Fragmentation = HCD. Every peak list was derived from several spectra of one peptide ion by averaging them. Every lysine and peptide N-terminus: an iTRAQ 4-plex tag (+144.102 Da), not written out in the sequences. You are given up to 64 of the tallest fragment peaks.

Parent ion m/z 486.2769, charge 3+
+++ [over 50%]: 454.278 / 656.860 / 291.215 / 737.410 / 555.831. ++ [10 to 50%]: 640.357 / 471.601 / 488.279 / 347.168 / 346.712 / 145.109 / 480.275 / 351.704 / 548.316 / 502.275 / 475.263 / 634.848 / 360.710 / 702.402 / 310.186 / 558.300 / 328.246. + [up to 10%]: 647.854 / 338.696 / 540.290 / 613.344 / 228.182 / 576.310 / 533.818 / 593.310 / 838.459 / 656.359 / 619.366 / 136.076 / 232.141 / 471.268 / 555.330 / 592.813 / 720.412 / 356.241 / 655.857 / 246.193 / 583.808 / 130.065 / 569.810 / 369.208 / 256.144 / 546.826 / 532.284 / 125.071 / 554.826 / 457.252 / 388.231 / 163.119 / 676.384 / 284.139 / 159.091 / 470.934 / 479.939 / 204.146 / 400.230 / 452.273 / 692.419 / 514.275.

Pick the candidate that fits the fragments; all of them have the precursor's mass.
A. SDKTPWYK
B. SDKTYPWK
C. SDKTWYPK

A, peptide SDKTPWYK. Count of matched b and y ions: 16 for A, 13 for B and 13 for C.

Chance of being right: 99%
Annotation:
| m/z | ion |
|---|---|
| 136.076 | Y immonium |
| 145.109 | whole tag |
| 159.091 | W immonium |
| 204.146 | a1 |
| 232.141 | b1 |
| 256.144 | int(PW-CO) |
| 284.139 | int(PW) |
| 291.215 | y1 |
| 310.186 | b3(2+) |
| 347.168 | b2 |
| 351.704 | b4-H2O(2+) |
| 360.710 | b4(2+) |
| 369.208 | y4(2+) |
| 388.231 | int(DK) |
| 400.230 | b5-H2O(2+) |
| 454.278 | y2 |
| 480.275 | precursor-H2O(3+) |
| 502.275 | b6(2+) |
| 546.826 | y6-H2O(2+) |
| 555.831 | y6(2+) |
| 583.808 | b7(2+) |
| 613.344 | y7(2+) |
| 619.366 | b3 |
| 640.357 | y3 |
| 692.419 | a4 |
| 702.402 | b4-H2O |
| 720.412 | b4 |
| 737.410 | y4 |
| 838.459 | y5 |